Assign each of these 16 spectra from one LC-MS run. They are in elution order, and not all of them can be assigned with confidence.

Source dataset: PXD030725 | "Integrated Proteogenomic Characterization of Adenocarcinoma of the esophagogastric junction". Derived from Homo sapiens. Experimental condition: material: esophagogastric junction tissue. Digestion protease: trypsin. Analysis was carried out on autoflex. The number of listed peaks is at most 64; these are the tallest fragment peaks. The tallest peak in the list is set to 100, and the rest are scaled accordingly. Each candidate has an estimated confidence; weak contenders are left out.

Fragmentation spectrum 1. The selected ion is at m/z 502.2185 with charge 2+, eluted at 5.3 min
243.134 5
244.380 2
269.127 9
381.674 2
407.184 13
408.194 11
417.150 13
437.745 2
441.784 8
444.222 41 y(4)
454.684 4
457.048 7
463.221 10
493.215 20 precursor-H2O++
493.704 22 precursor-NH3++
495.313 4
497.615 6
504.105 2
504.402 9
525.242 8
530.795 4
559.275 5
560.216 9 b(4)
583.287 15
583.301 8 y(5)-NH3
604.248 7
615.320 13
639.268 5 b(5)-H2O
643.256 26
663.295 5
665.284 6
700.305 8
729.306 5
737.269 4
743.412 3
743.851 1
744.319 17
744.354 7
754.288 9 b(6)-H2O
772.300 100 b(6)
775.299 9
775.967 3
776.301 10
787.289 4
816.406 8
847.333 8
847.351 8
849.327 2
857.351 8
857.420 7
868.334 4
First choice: ENC[Carbamidomethyl]RPDGR
Probability: 65%
Close rivals: something else, probability 35%

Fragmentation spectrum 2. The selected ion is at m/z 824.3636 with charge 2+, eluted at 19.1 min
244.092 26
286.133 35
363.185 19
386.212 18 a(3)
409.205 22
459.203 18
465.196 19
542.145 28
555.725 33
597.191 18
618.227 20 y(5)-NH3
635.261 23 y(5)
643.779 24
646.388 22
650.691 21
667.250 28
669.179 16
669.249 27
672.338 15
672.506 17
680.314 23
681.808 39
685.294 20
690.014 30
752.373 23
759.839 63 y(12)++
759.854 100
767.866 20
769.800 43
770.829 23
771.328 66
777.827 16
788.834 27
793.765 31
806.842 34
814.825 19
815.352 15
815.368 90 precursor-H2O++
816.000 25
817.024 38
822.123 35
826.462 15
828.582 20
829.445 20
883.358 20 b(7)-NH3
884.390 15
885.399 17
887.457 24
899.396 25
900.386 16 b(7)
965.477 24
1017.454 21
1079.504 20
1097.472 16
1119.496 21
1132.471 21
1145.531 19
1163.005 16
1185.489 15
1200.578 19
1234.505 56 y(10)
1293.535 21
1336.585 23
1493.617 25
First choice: EQRPMEELSEEDR
Probability: 90%
Close rivals: none in contention

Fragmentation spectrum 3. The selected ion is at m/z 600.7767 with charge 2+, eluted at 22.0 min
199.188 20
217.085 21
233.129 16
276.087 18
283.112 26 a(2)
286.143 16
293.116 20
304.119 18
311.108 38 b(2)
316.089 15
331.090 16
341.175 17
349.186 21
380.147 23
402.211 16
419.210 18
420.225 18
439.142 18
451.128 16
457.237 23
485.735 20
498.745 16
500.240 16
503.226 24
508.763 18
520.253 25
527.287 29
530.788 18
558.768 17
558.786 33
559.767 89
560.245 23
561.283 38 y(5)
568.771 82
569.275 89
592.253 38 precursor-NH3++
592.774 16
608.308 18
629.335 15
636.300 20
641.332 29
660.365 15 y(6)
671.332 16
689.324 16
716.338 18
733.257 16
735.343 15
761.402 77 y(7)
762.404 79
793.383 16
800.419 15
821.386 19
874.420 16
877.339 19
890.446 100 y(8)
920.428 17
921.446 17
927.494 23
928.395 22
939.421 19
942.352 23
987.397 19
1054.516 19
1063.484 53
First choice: M[Oxidation]YETVDEGLK
Probability: 90%
Close rivals: none in contention

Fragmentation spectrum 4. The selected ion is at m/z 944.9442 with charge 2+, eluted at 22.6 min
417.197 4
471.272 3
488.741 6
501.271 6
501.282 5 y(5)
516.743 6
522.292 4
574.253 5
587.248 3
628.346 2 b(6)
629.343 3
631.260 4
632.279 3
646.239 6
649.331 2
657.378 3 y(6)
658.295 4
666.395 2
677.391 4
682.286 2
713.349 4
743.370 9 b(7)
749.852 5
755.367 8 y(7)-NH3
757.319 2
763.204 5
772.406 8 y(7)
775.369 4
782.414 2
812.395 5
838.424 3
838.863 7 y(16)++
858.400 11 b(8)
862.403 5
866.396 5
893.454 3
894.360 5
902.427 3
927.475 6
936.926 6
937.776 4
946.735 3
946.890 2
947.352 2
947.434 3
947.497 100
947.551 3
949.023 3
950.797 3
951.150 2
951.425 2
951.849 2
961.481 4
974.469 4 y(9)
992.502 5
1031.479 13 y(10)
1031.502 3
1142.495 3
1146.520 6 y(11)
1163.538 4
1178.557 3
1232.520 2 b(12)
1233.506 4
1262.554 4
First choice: VLQGMVDDGSDDRPAGTR
Probability: 90%
Close rivals: none in contention

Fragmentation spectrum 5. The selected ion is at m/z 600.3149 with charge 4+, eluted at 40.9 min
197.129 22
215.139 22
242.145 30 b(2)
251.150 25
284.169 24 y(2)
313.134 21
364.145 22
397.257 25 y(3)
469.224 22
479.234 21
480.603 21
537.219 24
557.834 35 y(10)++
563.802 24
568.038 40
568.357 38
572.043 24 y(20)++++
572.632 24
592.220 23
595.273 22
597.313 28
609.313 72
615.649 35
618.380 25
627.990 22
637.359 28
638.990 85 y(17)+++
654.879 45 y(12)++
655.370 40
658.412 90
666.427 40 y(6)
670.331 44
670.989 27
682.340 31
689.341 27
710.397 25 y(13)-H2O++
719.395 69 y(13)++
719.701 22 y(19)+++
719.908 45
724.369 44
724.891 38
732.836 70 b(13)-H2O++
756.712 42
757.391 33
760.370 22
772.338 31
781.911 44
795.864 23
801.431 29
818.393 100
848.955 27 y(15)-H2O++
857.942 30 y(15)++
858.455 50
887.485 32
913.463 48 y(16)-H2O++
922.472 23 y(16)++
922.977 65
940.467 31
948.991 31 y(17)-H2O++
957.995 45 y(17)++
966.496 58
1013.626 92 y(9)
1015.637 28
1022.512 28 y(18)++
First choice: LQLEAENYEGHTPLHVAVIHK
Probability: 99%
Close rivals: none in contention

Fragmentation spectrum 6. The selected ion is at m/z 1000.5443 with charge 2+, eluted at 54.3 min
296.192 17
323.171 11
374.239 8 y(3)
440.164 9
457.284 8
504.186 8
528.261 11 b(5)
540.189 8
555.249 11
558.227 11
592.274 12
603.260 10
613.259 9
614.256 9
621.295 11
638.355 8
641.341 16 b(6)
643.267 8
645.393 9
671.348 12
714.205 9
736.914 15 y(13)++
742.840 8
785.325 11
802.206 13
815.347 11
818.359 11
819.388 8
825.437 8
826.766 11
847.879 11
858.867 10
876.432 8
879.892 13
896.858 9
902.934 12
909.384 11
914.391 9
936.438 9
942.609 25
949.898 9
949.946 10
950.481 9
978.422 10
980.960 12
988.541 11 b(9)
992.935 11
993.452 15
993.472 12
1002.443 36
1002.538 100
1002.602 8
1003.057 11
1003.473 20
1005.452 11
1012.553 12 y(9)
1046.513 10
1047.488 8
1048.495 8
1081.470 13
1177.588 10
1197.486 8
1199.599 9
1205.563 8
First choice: LDGEIIPHIPANQEVLNK
Probability: 60%
Close rivals: something else, probability 40%

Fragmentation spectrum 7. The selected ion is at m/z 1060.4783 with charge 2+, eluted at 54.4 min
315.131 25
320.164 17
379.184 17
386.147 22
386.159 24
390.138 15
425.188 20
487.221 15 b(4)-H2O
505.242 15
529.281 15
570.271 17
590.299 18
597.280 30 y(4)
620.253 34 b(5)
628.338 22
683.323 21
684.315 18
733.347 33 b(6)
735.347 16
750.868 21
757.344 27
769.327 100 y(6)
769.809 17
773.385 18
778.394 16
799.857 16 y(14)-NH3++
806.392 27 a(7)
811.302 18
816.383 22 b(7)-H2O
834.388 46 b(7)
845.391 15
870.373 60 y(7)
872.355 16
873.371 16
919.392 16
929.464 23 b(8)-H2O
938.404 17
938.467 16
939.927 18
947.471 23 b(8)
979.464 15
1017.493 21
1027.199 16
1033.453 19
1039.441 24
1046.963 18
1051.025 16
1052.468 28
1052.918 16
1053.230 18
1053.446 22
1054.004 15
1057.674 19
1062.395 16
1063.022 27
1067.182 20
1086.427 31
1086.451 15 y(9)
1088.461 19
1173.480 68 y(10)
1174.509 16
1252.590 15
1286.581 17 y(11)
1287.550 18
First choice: FVEEDLTLSSETGDYC[Carbamidomethyl]VR
Probability: 90%
Close rivals: none in contention

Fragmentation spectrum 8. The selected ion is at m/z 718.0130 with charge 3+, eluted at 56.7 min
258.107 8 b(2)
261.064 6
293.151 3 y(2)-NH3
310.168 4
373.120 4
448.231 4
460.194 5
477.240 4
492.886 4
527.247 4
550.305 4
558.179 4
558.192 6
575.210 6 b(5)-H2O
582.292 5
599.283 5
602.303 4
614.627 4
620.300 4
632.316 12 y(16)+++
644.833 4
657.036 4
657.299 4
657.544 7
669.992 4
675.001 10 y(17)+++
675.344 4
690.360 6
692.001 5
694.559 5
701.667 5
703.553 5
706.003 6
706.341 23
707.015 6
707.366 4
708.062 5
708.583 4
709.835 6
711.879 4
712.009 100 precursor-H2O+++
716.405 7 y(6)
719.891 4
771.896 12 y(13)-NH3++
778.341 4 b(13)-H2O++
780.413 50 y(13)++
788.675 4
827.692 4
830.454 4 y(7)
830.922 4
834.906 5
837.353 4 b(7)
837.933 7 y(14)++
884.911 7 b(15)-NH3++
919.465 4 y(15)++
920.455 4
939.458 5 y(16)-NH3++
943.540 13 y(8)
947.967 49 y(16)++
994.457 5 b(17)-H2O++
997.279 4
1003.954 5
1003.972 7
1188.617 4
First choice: EQGYDPFKEDLNHLVGYK
Probability: 90%
Close rivals: none in contention

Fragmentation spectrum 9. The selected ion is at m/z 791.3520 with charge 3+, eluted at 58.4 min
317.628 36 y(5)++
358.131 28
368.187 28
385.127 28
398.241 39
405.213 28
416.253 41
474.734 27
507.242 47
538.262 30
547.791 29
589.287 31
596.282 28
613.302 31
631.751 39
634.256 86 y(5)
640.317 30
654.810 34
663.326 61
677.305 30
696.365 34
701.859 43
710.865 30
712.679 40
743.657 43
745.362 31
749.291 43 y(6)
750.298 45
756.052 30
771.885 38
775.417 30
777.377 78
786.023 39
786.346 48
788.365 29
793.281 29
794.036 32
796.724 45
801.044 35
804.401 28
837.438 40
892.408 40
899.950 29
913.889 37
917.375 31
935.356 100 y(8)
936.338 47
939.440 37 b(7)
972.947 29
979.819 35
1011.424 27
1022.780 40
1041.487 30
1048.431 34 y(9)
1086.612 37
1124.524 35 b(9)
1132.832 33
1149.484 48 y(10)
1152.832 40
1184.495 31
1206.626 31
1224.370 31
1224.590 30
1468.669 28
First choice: KFC[Carbamidomethyl]DQFLGQVTLDADPSDC[Carbamidomethyl]R
Probability: 90%
Close rivals: none in contention

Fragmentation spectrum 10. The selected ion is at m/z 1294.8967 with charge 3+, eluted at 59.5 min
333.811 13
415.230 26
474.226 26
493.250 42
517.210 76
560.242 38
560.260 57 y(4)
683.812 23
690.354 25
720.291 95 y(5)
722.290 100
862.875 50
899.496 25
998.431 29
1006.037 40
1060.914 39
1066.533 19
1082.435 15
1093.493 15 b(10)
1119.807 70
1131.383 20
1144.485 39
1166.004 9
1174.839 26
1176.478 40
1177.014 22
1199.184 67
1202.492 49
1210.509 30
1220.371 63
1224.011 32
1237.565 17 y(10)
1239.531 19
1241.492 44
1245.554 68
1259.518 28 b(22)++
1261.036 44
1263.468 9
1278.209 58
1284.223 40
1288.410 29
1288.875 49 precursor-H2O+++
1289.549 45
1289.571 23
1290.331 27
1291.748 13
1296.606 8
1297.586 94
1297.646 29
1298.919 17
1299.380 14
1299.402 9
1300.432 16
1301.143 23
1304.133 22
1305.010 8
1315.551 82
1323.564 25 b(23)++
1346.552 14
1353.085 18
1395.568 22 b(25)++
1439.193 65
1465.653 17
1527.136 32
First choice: EPVTTPC[Carbamidomethyl]GHNFC[Carbamidomethyl]GSC[Carbamidomethyl]LNETWAVQGSPYLC[Carbamidomethyl]PQC[Carbamidomethyl]R
Probability: 60%
Close rivals: something else, probability 40%

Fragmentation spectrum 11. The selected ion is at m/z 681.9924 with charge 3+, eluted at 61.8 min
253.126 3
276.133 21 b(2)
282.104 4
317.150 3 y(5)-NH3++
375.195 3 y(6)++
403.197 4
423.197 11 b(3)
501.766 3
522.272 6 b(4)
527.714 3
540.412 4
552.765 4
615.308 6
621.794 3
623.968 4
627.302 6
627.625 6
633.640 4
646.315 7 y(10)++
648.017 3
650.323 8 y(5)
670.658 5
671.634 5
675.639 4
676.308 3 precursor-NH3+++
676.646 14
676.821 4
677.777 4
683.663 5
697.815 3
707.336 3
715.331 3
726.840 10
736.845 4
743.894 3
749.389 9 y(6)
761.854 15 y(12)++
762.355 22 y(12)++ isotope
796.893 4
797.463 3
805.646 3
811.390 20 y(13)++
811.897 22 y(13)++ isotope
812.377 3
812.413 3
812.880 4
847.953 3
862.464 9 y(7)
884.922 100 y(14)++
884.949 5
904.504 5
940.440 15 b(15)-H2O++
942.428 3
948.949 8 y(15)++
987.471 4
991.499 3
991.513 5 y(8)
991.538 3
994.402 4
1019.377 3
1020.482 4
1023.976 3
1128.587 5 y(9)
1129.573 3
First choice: FQFVAC[Carbamidomethyl]YHELVLEC[Carbamidomethyl]TK
Probability: 99%
Close rivals: none in contention

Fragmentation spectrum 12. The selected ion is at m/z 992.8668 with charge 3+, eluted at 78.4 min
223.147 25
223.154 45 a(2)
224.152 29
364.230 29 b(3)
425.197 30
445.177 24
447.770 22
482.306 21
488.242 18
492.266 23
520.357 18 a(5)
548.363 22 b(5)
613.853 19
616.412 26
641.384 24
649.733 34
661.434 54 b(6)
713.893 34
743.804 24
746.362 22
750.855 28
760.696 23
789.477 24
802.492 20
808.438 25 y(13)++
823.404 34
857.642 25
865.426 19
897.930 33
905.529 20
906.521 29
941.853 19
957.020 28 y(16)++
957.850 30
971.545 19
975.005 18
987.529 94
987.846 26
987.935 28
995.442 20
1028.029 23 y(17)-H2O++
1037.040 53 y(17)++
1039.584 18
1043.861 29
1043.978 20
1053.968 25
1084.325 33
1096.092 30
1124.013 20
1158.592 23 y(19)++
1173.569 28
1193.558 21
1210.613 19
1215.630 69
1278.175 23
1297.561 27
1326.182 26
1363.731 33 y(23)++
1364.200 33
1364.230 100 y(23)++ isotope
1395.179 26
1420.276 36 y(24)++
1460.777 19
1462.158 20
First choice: HILAILQDC[Carbamidomethyl]PSLRPPIDHLC[Carbamidomethyl]ELLPR
Probability: 90%
Close rivals: none in contention

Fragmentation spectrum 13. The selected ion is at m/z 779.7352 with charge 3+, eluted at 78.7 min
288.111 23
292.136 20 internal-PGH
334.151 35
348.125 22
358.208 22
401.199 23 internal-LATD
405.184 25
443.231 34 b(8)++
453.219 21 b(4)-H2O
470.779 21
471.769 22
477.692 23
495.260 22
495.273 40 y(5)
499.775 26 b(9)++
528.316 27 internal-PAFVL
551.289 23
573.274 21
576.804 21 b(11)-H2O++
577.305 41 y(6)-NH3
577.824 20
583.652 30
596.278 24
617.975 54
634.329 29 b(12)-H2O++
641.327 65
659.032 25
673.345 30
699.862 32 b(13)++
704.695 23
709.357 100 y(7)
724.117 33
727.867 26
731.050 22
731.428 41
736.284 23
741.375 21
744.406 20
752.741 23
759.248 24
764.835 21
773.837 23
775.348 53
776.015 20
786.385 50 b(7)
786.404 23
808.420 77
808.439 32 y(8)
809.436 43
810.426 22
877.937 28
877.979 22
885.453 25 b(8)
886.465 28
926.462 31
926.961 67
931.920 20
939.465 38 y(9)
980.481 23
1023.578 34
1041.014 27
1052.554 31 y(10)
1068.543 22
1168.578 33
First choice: FHSVPAFVLATDLMVDVPGHGK
Probability: 90%
Close rivals: none in contention

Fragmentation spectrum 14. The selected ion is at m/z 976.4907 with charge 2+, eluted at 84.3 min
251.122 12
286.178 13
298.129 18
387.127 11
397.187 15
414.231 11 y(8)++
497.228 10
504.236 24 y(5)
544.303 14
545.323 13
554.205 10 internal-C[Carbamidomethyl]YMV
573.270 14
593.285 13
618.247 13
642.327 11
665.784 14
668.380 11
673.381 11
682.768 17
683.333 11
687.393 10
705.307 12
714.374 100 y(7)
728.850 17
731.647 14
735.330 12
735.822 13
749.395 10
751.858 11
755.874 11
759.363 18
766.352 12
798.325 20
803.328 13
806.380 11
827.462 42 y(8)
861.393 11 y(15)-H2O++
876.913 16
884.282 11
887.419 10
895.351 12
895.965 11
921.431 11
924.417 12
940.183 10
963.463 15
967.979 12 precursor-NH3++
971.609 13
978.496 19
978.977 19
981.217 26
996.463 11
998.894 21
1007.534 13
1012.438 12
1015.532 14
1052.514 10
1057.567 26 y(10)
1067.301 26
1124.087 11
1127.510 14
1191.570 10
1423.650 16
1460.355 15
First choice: VLDLMC[Carbamidomethyl]YMVLPIQDGGK
Probability: 90%
Close rivals: none in contention

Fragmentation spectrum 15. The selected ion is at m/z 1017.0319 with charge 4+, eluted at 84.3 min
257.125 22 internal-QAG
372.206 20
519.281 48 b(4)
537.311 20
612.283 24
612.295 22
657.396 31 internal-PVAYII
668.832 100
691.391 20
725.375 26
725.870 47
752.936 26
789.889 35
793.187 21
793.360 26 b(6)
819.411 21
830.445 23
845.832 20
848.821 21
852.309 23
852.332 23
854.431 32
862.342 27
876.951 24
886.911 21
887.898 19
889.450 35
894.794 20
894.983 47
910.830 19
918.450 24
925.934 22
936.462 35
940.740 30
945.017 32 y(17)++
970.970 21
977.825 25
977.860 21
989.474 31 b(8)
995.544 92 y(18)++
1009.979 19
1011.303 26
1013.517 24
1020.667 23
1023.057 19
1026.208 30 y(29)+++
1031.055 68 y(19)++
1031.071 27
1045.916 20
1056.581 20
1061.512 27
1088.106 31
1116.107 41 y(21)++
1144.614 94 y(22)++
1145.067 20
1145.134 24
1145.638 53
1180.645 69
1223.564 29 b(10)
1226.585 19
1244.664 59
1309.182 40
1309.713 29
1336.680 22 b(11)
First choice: LLYEC[Carbamidomethyl]NPVAYIIEQAGGLATTGTQPVLDVKPEAIHQR
Probability: 90%
Close rivals: none in contention

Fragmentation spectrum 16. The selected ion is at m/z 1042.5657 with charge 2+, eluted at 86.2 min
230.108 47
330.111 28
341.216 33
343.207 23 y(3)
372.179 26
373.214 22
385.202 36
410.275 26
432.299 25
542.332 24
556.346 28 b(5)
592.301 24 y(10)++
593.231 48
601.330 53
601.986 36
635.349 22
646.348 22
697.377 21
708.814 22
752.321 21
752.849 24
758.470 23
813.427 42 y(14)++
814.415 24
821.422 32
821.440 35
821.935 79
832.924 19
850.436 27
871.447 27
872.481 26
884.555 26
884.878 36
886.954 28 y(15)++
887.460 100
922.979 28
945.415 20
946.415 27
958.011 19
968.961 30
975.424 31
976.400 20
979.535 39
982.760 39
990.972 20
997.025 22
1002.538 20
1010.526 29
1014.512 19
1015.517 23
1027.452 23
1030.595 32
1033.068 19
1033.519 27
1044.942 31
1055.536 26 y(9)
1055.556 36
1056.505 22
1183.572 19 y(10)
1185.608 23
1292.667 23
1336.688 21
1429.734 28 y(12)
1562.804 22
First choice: VLVFPVFVQPLDLC[Carbamidomethyl]NPAR
Probability: 90%
Close rivals: none in contention